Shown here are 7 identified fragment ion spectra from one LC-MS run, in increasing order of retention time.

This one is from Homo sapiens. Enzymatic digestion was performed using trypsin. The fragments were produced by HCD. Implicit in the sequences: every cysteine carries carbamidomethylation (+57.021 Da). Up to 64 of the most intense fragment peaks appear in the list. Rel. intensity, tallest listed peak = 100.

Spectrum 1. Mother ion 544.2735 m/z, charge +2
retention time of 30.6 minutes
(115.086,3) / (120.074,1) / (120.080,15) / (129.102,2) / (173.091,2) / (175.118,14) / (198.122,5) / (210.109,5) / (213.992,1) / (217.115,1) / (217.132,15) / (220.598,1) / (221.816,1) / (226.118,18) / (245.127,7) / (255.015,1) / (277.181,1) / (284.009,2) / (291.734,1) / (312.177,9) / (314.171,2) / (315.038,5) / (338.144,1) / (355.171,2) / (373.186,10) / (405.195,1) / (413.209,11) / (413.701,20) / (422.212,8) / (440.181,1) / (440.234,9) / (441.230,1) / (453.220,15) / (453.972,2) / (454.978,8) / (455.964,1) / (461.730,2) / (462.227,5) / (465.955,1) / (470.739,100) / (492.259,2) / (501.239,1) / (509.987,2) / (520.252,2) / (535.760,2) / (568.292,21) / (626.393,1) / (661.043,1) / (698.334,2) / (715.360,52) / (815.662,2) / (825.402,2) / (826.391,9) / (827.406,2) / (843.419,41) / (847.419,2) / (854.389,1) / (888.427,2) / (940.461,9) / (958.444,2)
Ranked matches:
1) FPQFQQHR	0.99
Modified residues: none
Formula: C50H70N16O12
Peak labels:
(115.086,3) <unknown> / (120.074,1) <unknown> / (120.080,15) <immonium F> / (129.102,2) <unknown> / (173.091,2) <unknown> / (175.118,14) <y1> / (198.122,5) <internal PQ-CO> / (210.109,5) <unknown> / (213.992,1) <unknown> / (217.115,1) <unknown> / (217.132,15) <a2> / (220.598,1) <unknown> / (221.816,1) <unknown> / (226.118,18) <internal PQ> / (245.127,7) <b2> / (255.015,1) <unknown> / (277.181,1) <unknown> / (284.009,2) <unknown> / (291.734,1) <unknown> / (312.177,9) <y2> / (314.171,2) <unknown> / (315.038,5) <unknown> / (338.144,1) <unknown> / (355.171,2) <b3-H2O> / (373.186,10) <b3> / (405.195,1) <unknown> / (413.209,11) <unknown> / (413.701,20) <y6-NH3++> / (422.212,8) <y6++> / (440.181,1) <unknown> / (440.234,9) <y3> / (441.230,1) <unknown> / (453.220,15) <unknown> / (453.972,2) <unknown> / (454.978,8) <unknown> / (455.964,1) <unknown> / (461.730,2) <unknown> / (462.227,5) <y7-NH3++> / (465.955,1) <unknown> / (470.739,100) <y7++> / (492.259,2) <a4> / (501.239,1) <unknown> / (509.987,2) <unknown> / (520.252,2) <b4> / (535.760,2) <prec-NH3++> / (568.292,21) <y4> / (626.393,1) <unknown> / (661.043,1) <unknown> / (698.334,2) <y5-NH3> / (715.360,52) <y5> / (815.662,2) <unknown> / (825.402,2) <unknown> / (826.391,9) <y6-NH3> / (827.406,2) <unknown> / (843.419,41) <y6> / (847.419,2) <unknown> / (854.389,1) <unknown> / (888.427,2) <unknown> / (940.461,9) <unknown> / (958.444,2) <unknown>

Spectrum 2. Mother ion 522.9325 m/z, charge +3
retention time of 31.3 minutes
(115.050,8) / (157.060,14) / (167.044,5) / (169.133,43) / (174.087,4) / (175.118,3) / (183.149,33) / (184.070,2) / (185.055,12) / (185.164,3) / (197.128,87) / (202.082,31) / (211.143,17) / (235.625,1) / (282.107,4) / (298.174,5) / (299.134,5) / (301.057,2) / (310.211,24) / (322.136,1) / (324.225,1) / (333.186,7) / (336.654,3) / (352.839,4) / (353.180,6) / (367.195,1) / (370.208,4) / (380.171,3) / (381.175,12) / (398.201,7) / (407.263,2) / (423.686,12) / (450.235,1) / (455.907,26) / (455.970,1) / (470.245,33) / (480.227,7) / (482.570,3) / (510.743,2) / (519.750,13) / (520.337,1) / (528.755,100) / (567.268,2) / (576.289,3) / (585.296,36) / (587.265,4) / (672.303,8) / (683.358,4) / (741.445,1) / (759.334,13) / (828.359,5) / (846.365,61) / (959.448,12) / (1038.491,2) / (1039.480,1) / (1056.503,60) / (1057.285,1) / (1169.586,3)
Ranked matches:
1) SNPVIPISSSN[Deamidated]HSAR	0.99
Modified residues: deamidation on N11
Formula: C65H107N21O24
Peak labels:
(115.050,8) <unknown> / (157.060,14) <unknown> / (167.044,5) <unknown> / (169.133,43) <internal PV-CO> / (174.087,4) <a2> / (175.118,3) <y1> / (183.149,33) <internal IP-CO> / (184.070,2) <b2-H2O> / (185.055,12) <b2-NH3> / (185.164,3) <unknown> / (197.128,87) <internal PV> / (202.082,31) <b2> / (211.143,17) <internal IP> / (235.625,1) <y4++> / (282.107,4) <b3-NH3> / (298.174,5) <internal PIS> / (299.134,5) <b3> / (301.057,2) <unknown> / (310.211,24) <internal PVI> / (322.136,1) <unknown> / (324.225,1) <internal IPI> / (333.186,7) <y3> / (336.654,3) <y6++> / (352.839,4) <unknown> / (353.180,6) <unknown> / (367.195,1) <unknown> / (370.208,4) <a4> / (380.171,3) <y7++> / (381.175,12) <b4-NH3> / (398.201,7) <b4> / (407.263,2) <internal PVIP> / (423.686,12) <y8++> / (450.235,1) <unknown> / (455.907,26) <y13+++> / (455.970,1) <unknown> / (470.245,33) <y4> / (480.227,7) <y9++> / (482.570,3) <unknown> / (510.743,2) <unknown> / (519.750,13) <y10-H2O++> / (520.337,1) <unknown> / (528.755,100) <y10++> / (567.268,2) <unknown> / (576.289,3) <y11-H2O++> / (585.296,36) <y11++> / (587.265,4) <internal PISSSN[Deamidated]> / (672.303,8) <y6> / (683.358,4) <y13++> / (741.445,1) <unknown> / (759.334,13) <y7> / (828.359,5) <y8-H2O> / (846.365,61) <y8> / (959.448,12) <y9> / (1038.491,2) <y10-H2O> / (1039.480,1) <y10-NH3> / (1056.503,60) <y10> / (1057.285,1) <unknown> / (1169.586,3) <y11>

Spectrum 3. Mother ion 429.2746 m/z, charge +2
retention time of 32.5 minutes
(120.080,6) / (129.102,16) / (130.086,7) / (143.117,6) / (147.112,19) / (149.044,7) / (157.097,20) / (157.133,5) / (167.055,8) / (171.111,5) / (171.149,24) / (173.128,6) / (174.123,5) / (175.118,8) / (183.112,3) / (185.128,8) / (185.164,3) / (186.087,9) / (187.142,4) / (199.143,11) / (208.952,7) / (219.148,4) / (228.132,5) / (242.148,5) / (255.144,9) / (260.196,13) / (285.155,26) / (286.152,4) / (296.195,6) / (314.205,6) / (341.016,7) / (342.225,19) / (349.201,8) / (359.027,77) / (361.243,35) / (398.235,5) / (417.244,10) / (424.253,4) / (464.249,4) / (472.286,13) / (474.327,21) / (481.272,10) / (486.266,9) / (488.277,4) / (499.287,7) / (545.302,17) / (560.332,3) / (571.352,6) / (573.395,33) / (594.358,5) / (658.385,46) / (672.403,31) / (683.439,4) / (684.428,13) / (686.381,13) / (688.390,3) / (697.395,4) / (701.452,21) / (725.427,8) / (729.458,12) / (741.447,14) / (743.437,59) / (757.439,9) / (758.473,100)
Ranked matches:
1) VGQVITIK	0.99
Modified residues: none
Formula: C39H72N10O11
Peak labels:
(120.080,6) <unknown> / (129.102,16) <a2> / (130.086,7) <y1-NH3> / (143.117,6) <unknown> / (147.112,19) <y1> / (149.044,7) <unknown> / (157.097,20) <b2> / (157.133,5) <unknown> / (167.055,8) <unknown> / (171.111,5) <unknown> / (171.149,24) <unknown> / (173.128,6) <unknown> / (174.123,5) <unknown> / (175.118,8) <unknown> / (183.112,3) <unknown> / (185.128,8) <unknown> / (185.164,3) <unknown> / (186.087,9) <internal GQ> / (187.142,4) <unknown> / (199.143,11) <unknown> / (208.952,7) <unknown> / (219.148,4) <unknown> / (228.132,5) <internal QV> / (242.148,5) <unknown> / (255.144,9) <unknown> / (260.196,13) <y2> / (285.155,26) <b3> / (286.152,4) <unknown> / (296.195,6) <internal VIT-H2O> / (314.205,6) <internal VIT> / (341.016,7) <unknown> / (342.225,19) <y6-H2O++> / (349.201,8) <unknown> / (359.027,77) <unknown> / (361.243,35) <y3> / (398.235,5) <internal GQVI> / (417.244,10) <unknown> / (424.253,4) <unknown> / (464.249,4) <unknown> / (472.286,13) <unknown> / (474.327,21) <y4> / (481.272,10) <unknown> / (486.266,9) <unknown> / (488.277,4) <unknown> / (499.287,7) <unknown> / (545.302,17) <unknown> / (560.332,3) <unknown> / (571.352,6) <unknown> / (573.395,33) <y5> / (594.358,5) <unknown> / (658.385,46) <unknown> / (672.403,31) <unknown> / (683.439,4) <y6-H2O> / (684.428,13) <y6-NH3> / (686.381,13) <unknown> / (688.390,3) <unknown> / (697.395,4) <unknown> / (701.452,21) <y6> / (725.427,8) <unknown> / (729.458,12) <unknown> / (741.447,14) <y7-NH3> / (743.437,59) <unknown> / (757.439,9) <unknown> / (758.473,100) <y7>

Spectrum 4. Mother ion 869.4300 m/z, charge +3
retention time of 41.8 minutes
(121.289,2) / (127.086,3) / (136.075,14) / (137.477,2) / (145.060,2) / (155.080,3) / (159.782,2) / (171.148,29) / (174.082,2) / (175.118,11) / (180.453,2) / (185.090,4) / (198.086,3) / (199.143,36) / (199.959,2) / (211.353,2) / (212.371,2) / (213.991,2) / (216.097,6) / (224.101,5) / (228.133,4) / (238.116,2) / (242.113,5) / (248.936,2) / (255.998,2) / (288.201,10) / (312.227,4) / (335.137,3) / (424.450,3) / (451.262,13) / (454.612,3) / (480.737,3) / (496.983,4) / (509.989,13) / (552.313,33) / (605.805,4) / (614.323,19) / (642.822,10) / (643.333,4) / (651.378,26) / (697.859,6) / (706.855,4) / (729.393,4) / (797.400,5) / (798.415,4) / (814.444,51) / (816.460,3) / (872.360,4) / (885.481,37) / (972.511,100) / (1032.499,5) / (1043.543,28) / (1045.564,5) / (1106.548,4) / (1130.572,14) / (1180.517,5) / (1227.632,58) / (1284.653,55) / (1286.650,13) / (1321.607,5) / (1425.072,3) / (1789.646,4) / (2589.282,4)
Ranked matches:
1) VVINNSTSYAGSQGPSASAYVTYIR via the M+1 peak	0.85
Modified residues: none
Formula: C114H177N31O39
Peak labels:
(121.289,2) <unknown> / (127.086,3) <internal GP-CO> / (136.075,14) <immonium Y> / (137.477,2) <unknown> / (145.060,2) <internal GS> / (155.080,3) <internal GP> / (159.782,2) <unknown> / (171.148,29) <a2> / (174.082,2) <unknown> / (175.118,11) <y1> / (180.453,2) <unknown> / (185.090,4) <internal PS> / (198.086,3) <internal SQ-H2O> / (199.143,36) <b2> / (199.959,2) <unknown> / (211.353,2) <unknown> / (212.371,2) <unknown> / (213.991,2) <unknown> / (216.097,6) <internal SQ> / (224.101,5) <internal GPS-H2O> / (228.133,4) <internal IN> / (238.116,2) <unknown> / (242.113,5) <internal GPS> / (248.936,2) <unknown> / (255.998,2) <unknown> / (288.201,10) <y2> / (312.227,4) <b3> / (335.137,3) <unknown> / (424.450,3) <unknown> / (451.262,13) <y3> / (454.612,3) <unknown> / (480.737,3) <unknown> / (496.983,4) <unknown> / (509.989,13) <unknown> / (552.313,33) <y4> / (605.805,4) <y11-NH3++> / (614.323,19) <y11++> / (642.822,10) <y12++> / (643.333,4) <unknown> / (651.378,26) <y5> / (697.859,6) <y13-H2O++> / (706.855,4) <y13++> / (729.393,4) <unknown> / (797.400,5) <b8-H2O> / (798.415,4) <unknown> / (814.444,51) <y6> / (816.460,3) <unknown> / (872.360,4) <unknown> / (885.481,37) <y7> / (972.511,100) <y8> / (1032.499,5) <b10-NH3> / (1043.543,28) <y9> / (1045.564,5) <unknown> / (1106.548,4) <b11> / (1130.572,14) <y10> / (1180.517,5) <unknown> / (1227.632,58) <y11> / (1284.653,55) <y12> / (1286.650,13) <unknown> / (1321.607,5) <unknown> / (1425.072,3) <unknown> / (1789.646,4) <unknown> / (2589.282,4) <unknown>

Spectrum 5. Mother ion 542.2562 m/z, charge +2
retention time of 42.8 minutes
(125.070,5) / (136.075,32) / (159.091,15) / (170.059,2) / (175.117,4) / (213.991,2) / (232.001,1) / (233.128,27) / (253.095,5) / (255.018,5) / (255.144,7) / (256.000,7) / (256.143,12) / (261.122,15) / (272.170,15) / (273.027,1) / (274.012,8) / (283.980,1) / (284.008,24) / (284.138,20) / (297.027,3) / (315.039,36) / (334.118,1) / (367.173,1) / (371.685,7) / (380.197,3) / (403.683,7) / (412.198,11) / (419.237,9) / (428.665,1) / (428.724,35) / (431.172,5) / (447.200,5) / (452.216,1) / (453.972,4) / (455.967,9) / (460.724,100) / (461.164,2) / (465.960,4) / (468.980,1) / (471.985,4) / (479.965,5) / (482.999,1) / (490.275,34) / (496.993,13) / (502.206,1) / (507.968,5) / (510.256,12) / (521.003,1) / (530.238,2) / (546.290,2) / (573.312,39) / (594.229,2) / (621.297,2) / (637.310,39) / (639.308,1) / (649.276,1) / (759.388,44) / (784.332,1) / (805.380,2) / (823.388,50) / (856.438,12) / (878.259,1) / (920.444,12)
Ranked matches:
1) YPWM[Oxidation]AFPR	0.99
Modified residues: oxidation on M4
Formula: C53H70N12O11S
Peak labels:
(125.070,5) <unknown> / (136.075,32) <immonium Y> / (159.091,15) <immonium W> / (170.059,2) <unknown> / (175.117,4) <y1> / (213.991,2) <unknown> / (232.001,1) <unknown> / (233.128,27) <a2> / (253.095,5) <unknown> / (255.018,5) <unknown> / (255.144,7) <y2-NH3> / (256.000,7) <unknown> / (256.143,12) <internal PW-CO> / (261.122,15) <b2> / (272.170,15) <y2> / (273.027,1) <unknown> / (274.012,8) <unknown> / (283.980,1) <unknown> / (284.008,24) <unknown> / (284.138,20) <internal PW> / (297.027,3) <unknown> / (315.039,36) <unknown> / (334.118,1) <internal WM[Oxidation]> / (367.173,1) <unknown> / (371.685,7) <unknown> / (380.197,3) <y6-CH4SO++> / (403.683,7) <y6-NH3++> / (412.198,11) <y6++> / (419.237,9) <y3> / (428.665,1) <unknown> / (428.724,35) <y7-CH4SO++> / (431.172,5) <internal PWM[Oxidation]> / (447.200,5) <b3> / (452.216,1) <unknown> / (453.972,4) <unknown> / (455.967,9) <unknown> / (460.724,100) <y7++> / (461.164,2) <unknown> / (465.960,4) <unknown> / (468.980,1) <unknown> / (471.985,4) <unknown> / (479.965,5) <unknown> / (482.999,1) <unknown> / (490.275,34) <y4> / (496.993,13) <unknown> / (502.206,1) <internal PWM[Oxidation]A> / (507.968,5) <unknown> / (510.256,12) <prec-CH4SO++> / (521.003,1) <unknown> / (530.238,2) <b4-CH4SO> / (546.290,2) <unknown> / (573.312,39) <y5-CH4SO> / (594.229,2) <b4> / (621.297,2) <unknown> / (637.310,39) <y5> / (639.308,1) <unknown> / (649.276,1) <internal PWM[Oxidation]AF> / (759.388,44) <y6-CH4SO> / (784.332,1) <unknown> / (805.380,2) <unknown> / (823.388,50) <y6> / (856.438,12) <y7-CH4SO> / (878.259,1) <unknown> / (920.444,12) <y7>

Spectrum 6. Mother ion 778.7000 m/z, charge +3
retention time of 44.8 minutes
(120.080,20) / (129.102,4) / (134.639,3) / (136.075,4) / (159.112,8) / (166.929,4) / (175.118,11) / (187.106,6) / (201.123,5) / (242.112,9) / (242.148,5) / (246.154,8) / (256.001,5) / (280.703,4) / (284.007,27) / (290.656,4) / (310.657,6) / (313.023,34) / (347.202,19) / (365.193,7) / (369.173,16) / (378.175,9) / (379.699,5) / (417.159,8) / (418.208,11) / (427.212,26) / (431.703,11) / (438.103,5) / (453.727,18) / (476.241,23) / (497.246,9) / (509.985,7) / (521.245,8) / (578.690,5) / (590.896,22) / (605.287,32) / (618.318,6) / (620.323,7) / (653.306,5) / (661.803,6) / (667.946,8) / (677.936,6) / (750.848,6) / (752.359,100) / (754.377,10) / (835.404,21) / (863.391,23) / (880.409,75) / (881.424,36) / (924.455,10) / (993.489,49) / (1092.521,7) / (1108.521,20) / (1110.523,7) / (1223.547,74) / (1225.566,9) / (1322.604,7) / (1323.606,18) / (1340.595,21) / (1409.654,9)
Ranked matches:
1) [Acetyl]-HAGVSCVTASVDDIQFEETAR	0.90
Modified residues: acetylation on the N-terminus
Formula: C97H152N28O37S
Peak labels:
(120.080,20) <immonium F> / (129.102,4) <unknown> / (134.639,3) <unknown> / (136.075,4) <unknown> / (159.112,8) <internal VS-CO> / (166.929,4) <unknown> / (175.118,11) <y1> / (187.106,6) <internal VS> / (201.123,5) <internal VT> / (242.112,9) <unknown> / (242.148,5) <internal IQ> / (246.154,8) <y2> / (256.001,5) <unknown> / (280.703,4) <unknown> / (284.007,27) <unknown> / (290.656,4) <unknown> / (310.657,6) <unknown> / (313.023,34) <unknown> / (347.202,19) <y3> / (365.193,7) <unknown> / (369.173,16) <unknown> / (378.175,9) <unknown> / (379.699,5) <unknown> / (417.159,8) <internal SVDD> / (418.208,11) <unknown> / (427.212,26) <unknown> / (431.703,11) <y7-H2O++> / (438.103,5) <unknown> / (453.727,18) <unknown> / (476.241,23) <y4> / (497.246,9) <y8++> / (509.985,7) <unknown> / (521.245,8) <unknown> / (578.690,5) <unknown> / (590.896,22) <unknown> / (605.287,32) <y5> / (618.318,6) <unknown> / (620.323,7) <unknown> / (653.306,5) <y11-NH3++> / (661.803,6) <y11++> / (667.946,8) <unknown> / (677.936,6) <unknown> / (750.848,6) <unknown> / (752.359,100) <y6> / (754.377,10) <unknown> / (835.404,21) <unknown> / (863.391,23) <y7-NH3> / (880.409,75) <y7> / (881.424,36) <unknown> / (924.455,10) <unknown> / (993.489,49) <y8> / (1092.521,7) <unknown> / (1108.521,20) <y9> / (1110.523,7) <unknown> / (1223.547,74) <y10> / (1225.566,9) <unknown> / (1322.604,7) <y11> / (1323.606,18) <unknown> / (1340.595,21) <unknown> / (1409.654,9) <y12>

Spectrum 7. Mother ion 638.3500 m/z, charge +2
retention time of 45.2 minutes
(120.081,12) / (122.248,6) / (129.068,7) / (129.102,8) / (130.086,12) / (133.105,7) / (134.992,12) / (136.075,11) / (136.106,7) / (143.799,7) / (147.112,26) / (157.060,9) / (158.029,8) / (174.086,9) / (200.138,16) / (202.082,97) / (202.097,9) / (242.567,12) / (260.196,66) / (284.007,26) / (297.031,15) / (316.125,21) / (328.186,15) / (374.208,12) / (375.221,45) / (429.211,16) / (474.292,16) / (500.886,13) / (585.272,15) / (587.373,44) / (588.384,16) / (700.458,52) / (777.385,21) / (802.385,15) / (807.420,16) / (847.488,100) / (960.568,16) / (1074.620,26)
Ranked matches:
1) SNNIM[Oxidation]ILVDLK	0.99
Modified residues: oxidation on M5
Formula: C55H98N14O18S
Peak labels:
(120.081,12) <unknown> / (122.248,6) <unknown> / (129.068,7) <unknown> / (129.102,8) <y1-H2O> / (130.086,12) <y1-NH3> / (133.105,7) <unknown> / (134.992,12) <unknown> / (136.075,11) <unknown> / (136.106,7) <unknown> / (143.799,7) <unknown> / (147.112,26) <y1> / (157.060,9) <unknown> / (158.029,8) <unknown> / (174.086,9) <a2> / (200.138,16) <unknown> / (202.082,97) <b2> / (202.097,9) <unknown> / (242.567,12) <unknown> / (260.196,66) <y2> / (284.007,26) <unknown> / (297.031,15) <unknown> / (316.125,21) <b3> / (328.186,15) <internal LVD> / (374.208,12) <internal IM[Oxidation]I> / (375.221,45) <y3> / (429.211,16) <b4> / (474.292,16) <y4> / (500.886,13) <unknown> / (585.272,15) <unknown> / (587.373,44) <y5> / (588.384,16) <unknown> / (700.458,52) <y6> / (777.385,21) <unknown> / (802.385,15) <unknown> / (807.420,16) <unknown> / (847.488,100) <y7> / (960.568,16) <y8> / (1074.620,26) <y9>